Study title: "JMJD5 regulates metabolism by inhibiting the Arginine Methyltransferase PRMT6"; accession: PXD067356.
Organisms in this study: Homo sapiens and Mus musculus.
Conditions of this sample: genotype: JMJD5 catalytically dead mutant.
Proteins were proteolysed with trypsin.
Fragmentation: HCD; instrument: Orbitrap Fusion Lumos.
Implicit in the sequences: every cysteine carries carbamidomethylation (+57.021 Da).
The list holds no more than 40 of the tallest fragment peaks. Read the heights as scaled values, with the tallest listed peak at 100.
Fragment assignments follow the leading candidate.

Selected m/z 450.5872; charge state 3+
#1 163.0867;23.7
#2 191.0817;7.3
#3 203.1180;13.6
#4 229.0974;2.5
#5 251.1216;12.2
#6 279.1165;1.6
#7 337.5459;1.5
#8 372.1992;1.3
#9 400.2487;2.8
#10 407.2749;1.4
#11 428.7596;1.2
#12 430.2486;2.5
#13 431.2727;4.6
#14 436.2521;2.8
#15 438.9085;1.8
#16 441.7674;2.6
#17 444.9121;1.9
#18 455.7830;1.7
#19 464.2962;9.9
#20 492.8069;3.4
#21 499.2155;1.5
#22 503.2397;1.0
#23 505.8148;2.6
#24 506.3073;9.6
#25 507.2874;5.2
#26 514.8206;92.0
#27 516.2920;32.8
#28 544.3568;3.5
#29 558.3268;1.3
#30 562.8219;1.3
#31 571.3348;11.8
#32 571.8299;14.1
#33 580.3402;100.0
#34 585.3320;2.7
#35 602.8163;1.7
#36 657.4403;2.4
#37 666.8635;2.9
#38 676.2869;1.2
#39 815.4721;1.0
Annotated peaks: 431.2727 (y3) | 544.3568 (y4) | 657.4403 (y5) | 407.2749 (y6++) | 464.2962 (y7++) | 514.8206 (y8++) | 580.3402 (y9++) | 191.0817 (b1) | 455.7830 (y7-NH3++) | 505.8148 (y8-H2O++) | 506.3073 (y8-NH3++) | 571.3348 (y9-H2O++) | 571.8299 (y9-NH3++) | 676.2869 (b5-NH3) | 163.0867 (a1) | 444.9121 (prec-NH3+++) | 372.1992 (internal-TNR) | 503.2397 (internal-MTNR)
Peptide: [+43.0058]-FMTNRLLQRK - 0.90
Modified residues: carbamylation on the N-terminus
Elemental formula: C58H100N20O15S
Calculated monoisotopic mass: 1348.7398 Da
Mass error: -0.0 ppm
Matched intensity: 75%
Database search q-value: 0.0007